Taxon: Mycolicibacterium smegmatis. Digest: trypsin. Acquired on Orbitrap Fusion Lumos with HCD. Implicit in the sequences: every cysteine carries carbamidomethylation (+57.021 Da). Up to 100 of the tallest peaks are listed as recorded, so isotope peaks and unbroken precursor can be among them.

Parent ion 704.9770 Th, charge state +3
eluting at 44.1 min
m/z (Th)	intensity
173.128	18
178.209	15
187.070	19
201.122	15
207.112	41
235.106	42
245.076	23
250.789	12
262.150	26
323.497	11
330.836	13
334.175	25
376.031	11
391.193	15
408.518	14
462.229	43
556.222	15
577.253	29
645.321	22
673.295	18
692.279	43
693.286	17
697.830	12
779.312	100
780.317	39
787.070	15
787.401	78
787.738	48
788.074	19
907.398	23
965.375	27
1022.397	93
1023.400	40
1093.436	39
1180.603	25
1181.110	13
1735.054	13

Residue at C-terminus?
Arginine, R.

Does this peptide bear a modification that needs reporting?
No, nothing to report.

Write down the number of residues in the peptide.
20 residues long.

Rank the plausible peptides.
* AYVESIDELAGGESDDAESR, almost certain

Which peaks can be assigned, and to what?
173.128 (int. SI-CO), 187.070 (int. GE), 201.122 (int. SI), 207.112 (a2), 235.106 (b2), 245.076 (int. DE), 262.150 (y2), 334.175 (b3), 391.193 (y3), 462.229 (y4), 577.253 (y5), 645.321 (b6-H2O), 692.279 (y6), 693.286 (y6 M+1), 779.312 (y7), 780.317 (y7 M+1), 907.398 (b8), 965.375 (y9), 1022.397 (y10), 1023.400 (y10 M+1), 1093.436 (y11)

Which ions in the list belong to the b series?
b2, b3 and b8.

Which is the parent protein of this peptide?
DNA topoisomerase 1 (topA, A0R5D9), residues 465 to 484.

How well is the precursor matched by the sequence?
The calculated value is m/z 704.9783, and the resulting error is -1.9 ppm.

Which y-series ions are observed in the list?
y2, y3, y4, y5, y6, y7, y9, y10 and y11.